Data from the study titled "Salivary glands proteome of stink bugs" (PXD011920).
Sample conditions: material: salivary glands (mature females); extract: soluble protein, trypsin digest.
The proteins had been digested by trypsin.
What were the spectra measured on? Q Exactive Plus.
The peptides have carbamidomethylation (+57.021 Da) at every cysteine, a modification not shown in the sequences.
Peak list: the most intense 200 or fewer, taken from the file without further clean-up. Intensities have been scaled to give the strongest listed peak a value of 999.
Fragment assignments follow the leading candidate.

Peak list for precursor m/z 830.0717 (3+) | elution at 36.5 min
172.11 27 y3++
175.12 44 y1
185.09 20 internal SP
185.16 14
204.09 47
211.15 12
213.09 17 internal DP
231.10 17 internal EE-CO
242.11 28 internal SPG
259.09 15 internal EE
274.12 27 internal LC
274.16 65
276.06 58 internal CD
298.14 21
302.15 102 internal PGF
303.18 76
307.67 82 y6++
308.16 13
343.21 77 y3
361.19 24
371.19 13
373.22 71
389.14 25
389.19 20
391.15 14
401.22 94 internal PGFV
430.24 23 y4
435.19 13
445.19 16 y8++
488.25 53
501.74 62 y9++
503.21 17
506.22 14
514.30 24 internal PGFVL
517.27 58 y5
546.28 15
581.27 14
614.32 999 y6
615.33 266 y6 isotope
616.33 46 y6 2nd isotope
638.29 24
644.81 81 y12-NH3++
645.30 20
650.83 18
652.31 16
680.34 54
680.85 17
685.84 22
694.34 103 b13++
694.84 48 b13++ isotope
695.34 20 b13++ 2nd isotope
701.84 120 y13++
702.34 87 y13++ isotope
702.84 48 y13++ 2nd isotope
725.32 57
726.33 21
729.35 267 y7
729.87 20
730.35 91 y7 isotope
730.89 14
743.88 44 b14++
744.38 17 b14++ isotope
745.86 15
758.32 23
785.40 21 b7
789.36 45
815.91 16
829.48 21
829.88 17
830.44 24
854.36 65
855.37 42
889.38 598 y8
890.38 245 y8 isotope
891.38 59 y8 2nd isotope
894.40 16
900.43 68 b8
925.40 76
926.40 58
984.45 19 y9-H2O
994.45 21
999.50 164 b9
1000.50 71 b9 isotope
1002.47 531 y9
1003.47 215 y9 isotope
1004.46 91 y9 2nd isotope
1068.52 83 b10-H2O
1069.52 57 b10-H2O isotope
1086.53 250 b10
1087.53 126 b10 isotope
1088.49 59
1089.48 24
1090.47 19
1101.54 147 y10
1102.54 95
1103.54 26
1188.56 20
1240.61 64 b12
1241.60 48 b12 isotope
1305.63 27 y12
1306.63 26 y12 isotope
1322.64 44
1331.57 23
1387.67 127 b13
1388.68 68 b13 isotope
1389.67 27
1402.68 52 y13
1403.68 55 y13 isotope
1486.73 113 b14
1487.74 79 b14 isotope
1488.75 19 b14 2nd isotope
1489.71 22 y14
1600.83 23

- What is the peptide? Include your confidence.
    LKGVEEEDVSPGFVLCDPSSPAR (high)

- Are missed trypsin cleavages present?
  Cleavage was missed after K2, for a total of 1.